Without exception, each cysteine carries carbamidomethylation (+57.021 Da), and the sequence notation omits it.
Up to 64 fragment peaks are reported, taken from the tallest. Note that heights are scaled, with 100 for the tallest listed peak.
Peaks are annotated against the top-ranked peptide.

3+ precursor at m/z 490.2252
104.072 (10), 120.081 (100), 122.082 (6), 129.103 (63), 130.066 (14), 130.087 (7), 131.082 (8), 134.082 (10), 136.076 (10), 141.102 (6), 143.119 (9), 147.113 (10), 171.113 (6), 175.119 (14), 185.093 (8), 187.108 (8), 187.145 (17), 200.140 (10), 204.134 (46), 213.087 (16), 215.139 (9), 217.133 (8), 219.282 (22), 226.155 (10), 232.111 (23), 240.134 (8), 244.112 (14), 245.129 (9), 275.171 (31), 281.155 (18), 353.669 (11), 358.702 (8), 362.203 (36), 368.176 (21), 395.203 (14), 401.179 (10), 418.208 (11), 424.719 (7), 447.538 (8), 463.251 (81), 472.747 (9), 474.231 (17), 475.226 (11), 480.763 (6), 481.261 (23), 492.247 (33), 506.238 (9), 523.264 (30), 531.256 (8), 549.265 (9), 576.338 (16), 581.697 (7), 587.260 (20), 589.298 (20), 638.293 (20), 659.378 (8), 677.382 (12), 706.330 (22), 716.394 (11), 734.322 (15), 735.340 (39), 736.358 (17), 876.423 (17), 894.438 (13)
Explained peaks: 120.081 = imm. F, 136.076 = imm. Y, 175.119 = y1+, 368.176 = y6++, 395.203 = y3+, 401.179 = b3+, 506.238 = y4-NH3+, 523.264 = y4+, 587.260 = b4+, 638.293 = y5+, 706.330 = a5+, 734.322 = b5+, 735.340 = y6+
Hits: {"ERDWFPDQGYR": "99%"}
PTMs: none
Mass error: +0.4 ppm
Matched intensity: 29%
Bond coverage: 7 of 10
Protein match: Protein PRRC2C (PRRC2C, Q9Y520)
Protein positions: 1176-1186
Observed mass: 1467.654 Da
Residues the ladder does not order: E1-D3, G9-Y10

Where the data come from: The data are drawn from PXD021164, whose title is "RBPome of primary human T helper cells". The sample derives from Homo sapiens. Experimental condition: material: CD4+ T helper cells (TH0 culture); treatment: UV crosslinking; extract: oligo-dT RNA interactome capture eluate, RNase treated. Protein digestion was performed with trypsin. Fragmentation: HCD; instrument: Q Exactive HF.